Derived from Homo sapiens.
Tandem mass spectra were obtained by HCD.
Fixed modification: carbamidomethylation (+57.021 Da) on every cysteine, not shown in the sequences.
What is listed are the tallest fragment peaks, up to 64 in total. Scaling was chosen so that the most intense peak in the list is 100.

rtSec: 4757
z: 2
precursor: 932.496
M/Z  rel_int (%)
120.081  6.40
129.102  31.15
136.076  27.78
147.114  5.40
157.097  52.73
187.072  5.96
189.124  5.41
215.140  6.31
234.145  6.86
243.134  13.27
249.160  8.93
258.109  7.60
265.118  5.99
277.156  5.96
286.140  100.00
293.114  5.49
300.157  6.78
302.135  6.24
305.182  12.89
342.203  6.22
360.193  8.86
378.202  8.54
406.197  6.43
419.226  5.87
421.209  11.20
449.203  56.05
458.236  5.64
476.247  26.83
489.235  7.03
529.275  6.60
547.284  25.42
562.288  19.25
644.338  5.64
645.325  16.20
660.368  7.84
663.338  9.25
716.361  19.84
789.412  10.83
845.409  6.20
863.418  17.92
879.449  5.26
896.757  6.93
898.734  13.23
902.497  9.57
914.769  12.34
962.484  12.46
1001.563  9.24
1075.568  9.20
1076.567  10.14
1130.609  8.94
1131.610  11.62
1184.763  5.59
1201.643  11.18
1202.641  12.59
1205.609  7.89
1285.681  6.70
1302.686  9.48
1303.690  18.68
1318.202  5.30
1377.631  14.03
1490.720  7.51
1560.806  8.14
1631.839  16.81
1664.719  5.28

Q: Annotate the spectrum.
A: 129.102 = a1; 136.076 = Imm-Y; 147.114 = y1; 157.097 = b1; 215.140 = internal LT; 234.145 = y2; 243.134 = internal LE; 249.160 = internal YL-CO; 265.118 = internal EY-CO; 277.156 = internal YL; 286.140 = b2; 293.114 = internal EY; 300.157 = internal AEV; 302.135 = internal TAE; 305.182 = y3; 342.203 = internal EVL; 360.193 = internal YLT-H2O; 378.202 = internal YLT; 406.197 = internal EYL; 419.226 = y4; 421.209 = a3; 449.203 = b3; 458.236 = y5-H2O; 476.247 = y5; 529.275 = y6-H2O; 547.284 = y6; 562.288 = b4; 645.325 = b5-H2O; 660.368 = y7; 663.338 = b5; 716.361 = b6-H2O; 789.412 = y8; 845.409 = b7-H2O; 863.418 = b7; 902.497 = y9; 962.484 = b8; 1001.563 = y10; 1075.568 = b9; 1076.567 = b9 13C; 1130.609 = y11; 1131.610 = y11 13C; 1201.643 = y12; 1202.641 = y12 13C; 1302.686 = y13

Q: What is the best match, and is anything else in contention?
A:
  (carb)-LEYLTAEVLELAGNASK, 99%

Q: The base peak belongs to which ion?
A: Identity of m/z 286.140: b2 - the first 2 residues (LE), charge 1+.

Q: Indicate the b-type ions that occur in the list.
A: b1, b2, b3, b4, b5, b7, b8 and b9.

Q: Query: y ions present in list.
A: y1, y2, y3, y4, y5, y6, y7, y8, y9, y10, y11, y12 and y13.